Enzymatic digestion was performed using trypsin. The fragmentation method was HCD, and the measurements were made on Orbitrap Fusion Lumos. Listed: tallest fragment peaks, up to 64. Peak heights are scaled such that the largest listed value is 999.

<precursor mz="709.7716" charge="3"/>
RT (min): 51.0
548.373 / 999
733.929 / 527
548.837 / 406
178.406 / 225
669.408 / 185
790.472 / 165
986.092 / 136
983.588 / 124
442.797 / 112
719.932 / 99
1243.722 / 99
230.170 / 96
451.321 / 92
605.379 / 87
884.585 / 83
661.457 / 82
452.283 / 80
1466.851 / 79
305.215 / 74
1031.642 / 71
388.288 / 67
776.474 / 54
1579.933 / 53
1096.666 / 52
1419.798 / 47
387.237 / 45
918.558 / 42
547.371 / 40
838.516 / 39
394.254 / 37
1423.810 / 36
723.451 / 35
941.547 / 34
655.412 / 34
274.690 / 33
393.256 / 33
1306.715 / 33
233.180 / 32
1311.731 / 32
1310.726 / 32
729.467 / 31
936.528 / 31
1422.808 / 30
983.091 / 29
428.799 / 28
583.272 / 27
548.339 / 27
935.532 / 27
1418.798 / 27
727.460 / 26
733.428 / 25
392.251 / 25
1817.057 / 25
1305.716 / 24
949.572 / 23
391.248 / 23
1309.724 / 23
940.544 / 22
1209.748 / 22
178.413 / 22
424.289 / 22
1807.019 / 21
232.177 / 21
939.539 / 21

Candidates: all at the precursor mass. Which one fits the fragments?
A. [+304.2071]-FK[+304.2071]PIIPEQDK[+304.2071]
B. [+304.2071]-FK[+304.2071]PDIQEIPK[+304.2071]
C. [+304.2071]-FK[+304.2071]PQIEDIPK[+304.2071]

Option: B; peptide: [+304.2071]-FK[+304.2071]PDIQEIPK[+304.2071]. Matched b and y fragment ions: 6 for A, 20 for B and 14 for C.

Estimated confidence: near certain, 99%
Ions assigned: 548.37 y2+; 733.93 b7++; 548.84 b4++; 669.41 b6++; 790.47 b8++; 442.80 b2++; 1243.72 y8+; 451.32 y1+; 605.38 b5++; 884.59 b2+; 661.46 y3+; 452.28 b1+; 1466.85 b7+; 305.22 intact tag; 1031.64 y6+; 1579.93 b8+; 1096.67 b4+; 387.24 y4-NH3++; 918.56 y5+; 838.52 y9++; 274.69 y2++; 583.27 internal PDIQE; 1209.75 b5+; 424.29 a1+